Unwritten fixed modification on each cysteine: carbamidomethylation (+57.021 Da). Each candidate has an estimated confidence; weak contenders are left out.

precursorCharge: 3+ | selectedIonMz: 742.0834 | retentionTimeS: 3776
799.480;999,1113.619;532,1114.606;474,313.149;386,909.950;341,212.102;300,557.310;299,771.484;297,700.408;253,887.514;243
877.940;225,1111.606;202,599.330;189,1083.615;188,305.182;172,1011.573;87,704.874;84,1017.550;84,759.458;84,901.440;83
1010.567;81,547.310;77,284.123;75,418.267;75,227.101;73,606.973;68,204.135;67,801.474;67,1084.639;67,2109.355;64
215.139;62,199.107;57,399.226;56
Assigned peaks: 204.135 is y2 +GK; 305.182 is y3 +T; 418.267 is y4 +I; 547.310 is y5 +E; 759.458 is y7 +LV; 887.514 is y9 +GA; 1113.619 is y11 +PE; 557.310 is y11++; 700.408 is b6; 799.480 is b7 +V; 1010.567 is b9 +PN; 1111.606 is b10 +T; 599.330 is y12-NH3++; 704.874 is y14-NH3++; 771.484 is a7; 199.107 is TP internal; 212.102 is PN internal; 215.139 is IT internal; 227.101 is PE internal; 284.123 is PEG internal; 313.149 is PNT internal; 1011.573 is b9 isotope
Candidate peptides: {"FTRPVVVPNTPEGALVEITGK": 0.99}
PTMs: none
Formula: C101H166N26O30
Calculated mass: 2223.2263 Da
Precursor error: +0.9 ppm
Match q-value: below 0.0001
Source protein: MaoC-like dehydratase (RAM_03010, A0A9R0NR42)
Protein's organism: Amycolatopsis mediterranei

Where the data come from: Source species: Amycolatopsis mediterranei S699. Proteins were subjected to digestion with trypsin. Run on Q Exactive.